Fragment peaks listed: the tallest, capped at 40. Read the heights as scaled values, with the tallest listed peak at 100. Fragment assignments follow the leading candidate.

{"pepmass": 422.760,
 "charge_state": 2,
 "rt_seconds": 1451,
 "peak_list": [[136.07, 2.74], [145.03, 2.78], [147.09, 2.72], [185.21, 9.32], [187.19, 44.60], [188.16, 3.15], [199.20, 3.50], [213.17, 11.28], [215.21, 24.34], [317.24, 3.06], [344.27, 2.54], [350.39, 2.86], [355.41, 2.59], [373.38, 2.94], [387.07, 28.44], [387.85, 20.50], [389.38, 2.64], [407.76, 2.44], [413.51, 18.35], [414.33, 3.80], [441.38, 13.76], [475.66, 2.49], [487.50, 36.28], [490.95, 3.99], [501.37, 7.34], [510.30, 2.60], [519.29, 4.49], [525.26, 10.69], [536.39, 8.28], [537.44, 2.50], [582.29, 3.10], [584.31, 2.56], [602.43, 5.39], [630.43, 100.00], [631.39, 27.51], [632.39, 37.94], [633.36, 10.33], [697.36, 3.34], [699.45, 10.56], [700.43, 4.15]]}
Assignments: 147.09 = y1 | 317.24 = y3 | 501.37 = y5 | 630.43 = y6 | 215.21 = b2 | 344.27 = b3 | 510.30 = b5-H2O | 187.19 = a2 | 631.39 = y6+i
Assignment: TIEALGLK, low, 50%; or VLIDGLSK, very low, 10%
Another sequence also explains some of the peaks.
Precursor neutral mass: 843.505 Da

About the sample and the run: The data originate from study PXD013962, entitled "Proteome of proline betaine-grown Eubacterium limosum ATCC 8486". The sample was prepared from Eubacterium limosum. Sample details: strain: ATCC 8486; material: cells; medium: defined medium with 50 mM proline betaine; treatment: growth substrate proline betaine. The digesting enzyme was trypsin. MS/MS acquired on Orbitrap Fusion. The fragment scans are low resolution (about ±0.5 m/z).